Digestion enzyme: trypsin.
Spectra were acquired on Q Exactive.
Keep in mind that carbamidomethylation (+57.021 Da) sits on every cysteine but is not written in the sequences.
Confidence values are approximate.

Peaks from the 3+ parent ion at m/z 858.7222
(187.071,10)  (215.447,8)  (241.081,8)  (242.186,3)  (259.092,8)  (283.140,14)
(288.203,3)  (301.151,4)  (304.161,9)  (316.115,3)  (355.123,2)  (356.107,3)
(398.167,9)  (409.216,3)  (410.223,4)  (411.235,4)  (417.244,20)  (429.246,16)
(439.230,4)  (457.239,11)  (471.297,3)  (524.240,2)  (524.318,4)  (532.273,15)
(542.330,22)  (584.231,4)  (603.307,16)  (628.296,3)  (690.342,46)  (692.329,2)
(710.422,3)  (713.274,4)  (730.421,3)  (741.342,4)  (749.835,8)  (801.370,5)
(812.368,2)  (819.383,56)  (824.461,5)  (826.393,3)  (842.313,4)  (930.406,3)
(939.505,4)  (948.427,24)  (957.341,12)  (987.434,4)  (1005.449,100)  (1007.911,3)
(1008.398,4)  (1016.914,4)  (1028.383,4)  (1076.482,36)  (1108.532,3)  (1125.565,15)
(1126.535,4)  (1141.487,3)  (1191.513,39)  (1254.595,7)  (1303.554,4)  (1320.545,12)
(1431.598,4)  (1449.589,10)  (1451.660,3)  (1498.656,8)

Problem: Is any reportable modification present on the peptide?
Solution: No reportable modification.

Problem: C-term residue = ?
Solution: Arginine [R].

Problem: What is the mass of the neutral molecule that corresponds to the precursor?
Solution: Subtract 1.00728 from the m/z and multiply the result by 3: 2573.145 Da.

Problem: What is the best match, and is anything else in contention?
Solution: IKAGTAPANDGEEEDAGEESADIER, almost certain, 99%

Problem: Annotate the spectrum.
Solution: {"1005.45": "y9", "819.38": "y7", "690.34": "y6", "1191.51": "y11", "1076.48": "y10", "948.43": "y8", "542.33": "b6", "417.24": "y3", "603.31": "y5", "1125.57": "b12", "532.27": "y4", "283.14": "PAN internal", "1320.55": "y12", "1449.59": "y13", "187.07": "GE internal", "398.17": "PAND internal", "304.16": "y2", "241.08": "EE-H2O internal", "259.09": "EE internal", "1498.66": "b15", "749.84": "b15(2+)", "1254.60": "b13", "824.46": "b9", "801.37": "y7-H2O", "1431.60": "y13-H2O", "301.15": "AGTA internal", "1016.91": "y19(2+)", "524.32": "b6-H2O", "987.43": "y9-H2O", "584.23": "PANDGE internal", "1008.40": "y19-NH3(2+)", "242.19": "b2", "710.42": "b8", "471.30": "b5", "930.41": "y8-H2O", "1108.53": "b12-NH3", "1007.91": "y19-H2O(2+)", "316.12": "GEE internal", "692.33": "b14(2+)"}

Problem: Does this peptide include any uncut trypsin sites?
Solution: Cleavage did not occur after K2; the total is 1.

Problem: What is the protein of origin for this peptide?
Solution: site-specific DNA-methyltransferase (adenine-specific) (FRAAL4992, Q0RFV7), residues 673 to 697.